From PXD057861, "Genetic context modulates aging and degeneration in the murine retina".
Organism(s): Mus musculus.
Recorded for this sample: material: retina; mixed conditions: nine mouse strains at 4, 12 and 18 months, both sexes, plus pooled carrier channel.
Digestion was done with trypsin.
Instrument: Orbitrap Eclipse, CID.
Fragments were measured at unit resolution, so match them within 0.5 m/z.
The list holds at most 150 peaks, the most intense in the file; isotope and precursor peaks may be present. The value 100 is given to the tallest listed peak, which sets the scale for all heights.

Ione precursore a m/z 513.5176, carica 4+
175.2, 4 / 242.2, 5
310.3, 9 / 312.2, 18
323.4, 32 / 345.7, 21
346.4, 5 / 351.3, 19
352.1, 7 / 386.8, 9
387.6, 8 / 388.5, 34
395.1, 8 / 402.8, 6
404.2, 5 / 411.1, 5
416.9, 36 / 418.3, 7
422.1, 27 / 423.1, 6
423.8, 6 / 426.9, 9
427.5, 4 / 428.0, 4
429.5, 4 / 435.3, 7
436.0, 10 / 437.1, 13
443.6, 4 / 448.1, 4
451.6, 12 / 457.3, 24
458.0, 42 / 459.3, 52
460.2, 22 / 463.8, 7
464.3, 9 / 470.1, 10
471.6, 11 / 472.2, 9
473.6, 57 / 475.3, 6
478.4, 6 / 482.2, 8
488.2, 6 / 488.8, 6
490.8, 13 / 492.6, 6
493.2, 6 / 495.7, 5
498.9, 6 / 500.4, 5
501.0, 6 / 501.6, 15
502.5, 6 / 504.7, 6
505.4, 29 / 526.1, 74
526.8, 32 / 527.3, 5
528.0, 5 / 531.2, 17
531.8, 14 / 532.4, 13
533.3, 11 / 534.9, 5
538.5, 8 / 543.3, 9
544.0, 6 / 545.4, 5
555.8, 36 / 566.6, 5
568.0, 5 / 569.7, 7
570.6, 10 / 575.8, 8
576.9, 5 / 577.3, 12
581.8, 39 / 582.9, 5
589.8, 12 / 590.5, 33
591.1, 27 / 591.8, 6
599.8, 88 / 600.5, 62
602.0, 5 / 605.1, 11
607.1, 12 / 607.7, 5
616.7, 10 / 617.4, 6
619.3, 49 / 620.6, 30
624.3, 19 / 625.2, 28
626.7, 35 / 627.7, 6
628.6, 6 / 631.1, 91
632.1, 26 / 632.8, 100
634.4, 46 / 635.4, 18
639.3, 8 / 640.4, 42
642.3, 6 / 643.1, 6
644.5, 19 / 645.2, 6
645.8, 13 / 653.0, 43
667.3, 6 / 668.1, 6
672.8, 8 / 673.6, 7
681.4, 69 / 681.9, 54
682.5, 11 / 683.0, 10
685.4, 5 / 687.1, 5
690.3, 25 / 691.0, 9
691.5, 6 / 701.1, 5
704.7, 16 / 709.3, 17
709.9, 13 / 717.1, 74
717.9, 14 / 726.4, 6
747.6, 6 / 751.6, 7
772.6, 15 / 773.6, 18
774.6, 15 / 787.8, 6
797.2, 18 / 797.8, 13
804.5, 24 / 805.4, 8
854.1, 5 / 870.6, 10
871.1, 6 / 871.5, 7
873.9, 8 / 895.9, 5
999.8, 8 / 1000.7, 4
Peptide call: [TMTpro]-SLELGHSGLYAC[Carbamidomethyl]FHR
Reliability: almost certain, 99%
Next best: -
Mods: a TMTpro tag on the N-terminus and carbamidomethylation on C12; Chemical formula: C85[13C]7H140N24[15N]2O25S; Calculated monoisotopic mass: 2050.0379 Da; Precursor mass error: +1.6 ppm; Matched intensity: 31%; Backbone bonds with an ion: 12 of 14; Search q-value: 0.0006; Order not shown by the fragments: S1-L2, S7-G8
Matched peaks: 175.2 y1, 310.3 y4(2+), 312.2 y2, 416.9 y10(3+), 459.3 y3, 460.2 y3+i, 471.6 b6(2+), 505.4 b2, 543.3 b8(2+), 555.8 y9(2+), 599.8 b9(2+), 619.3 y4, 624.3 y10(2+), 626.7 b14(3+), 634.4 b3, 635.4 b3+i, 653.0 y11(2+), 681.4 b10(2+), 690.3 y5, 709.3 y12(2+), 717.1 b11(2+), 747.6 b4, 797.2 b12(2+), 804.5 b5, 805.4 b5+i, 870.6 b13(2+)